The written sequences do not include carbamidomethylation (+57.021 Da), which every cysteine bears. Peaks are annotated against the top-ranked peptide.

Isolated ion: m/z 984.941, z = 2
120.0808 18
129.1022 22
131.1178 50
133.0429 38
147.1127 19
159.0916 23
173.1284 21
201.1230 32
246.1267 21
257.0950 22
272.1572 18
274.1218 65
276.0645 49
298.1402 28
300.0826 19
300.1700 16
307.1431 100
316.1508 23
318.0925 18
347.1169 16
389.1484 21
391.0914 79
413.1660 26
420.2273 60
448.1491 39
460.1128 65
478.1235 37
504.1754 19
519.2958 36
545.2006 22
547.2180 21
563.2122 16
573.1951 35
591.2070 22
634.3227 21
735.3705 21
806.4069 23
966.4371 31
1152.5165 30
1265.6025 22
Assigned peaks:
147.11	y(1)
307.14	y(2)
420.23	y(3)
519.30	y(4)
634.32	y(5)
735.37	y(6)
806.41	y(7)
966.44	y(8)
1152.52	y(9)
1265.60	y(10)
274.12	b(2)
389.15	b(3)
504.18	b(4)
591.21	b(5)
129.10	y(1)-H2O
573.20	b(5)-H2O
246.13	a(2)
563.21	a(5)
173.13	int(SI-CO)
201.12	int(SI)
276.06	int(CD)
298.14	int(DSI-H2O)
300.08	int(DDS-H2O)
300.17	int(LW)
316.15	int(DSI)
318.09	int(DDS)
347.12	int(WC)
391.09	int(CDD)
448.15	int(CATD)
478.12	int(CDDS)
133.04	imm(C(cam))
159.09	imm(W)
Sequence: ICDDSILWCATDVLCK (probable, 90%)
Modifications: only the fixed ones
Chemical formula: C83H133N21O28S3
Share of listed intensity explained: 81%
Bond coverage: 14 of 15
Protein's organism: Treponema denticola
Observed mass: 1967.867 Da

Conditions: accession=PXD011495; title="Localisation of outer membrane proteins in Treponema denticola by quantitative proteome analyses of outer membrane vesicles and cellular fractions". Sample from Treponema denticola ATCC 35405. The sample: strain: ATCC 35405. The sample was digested using trypsin. For these measurements the instrument was Q Exactive.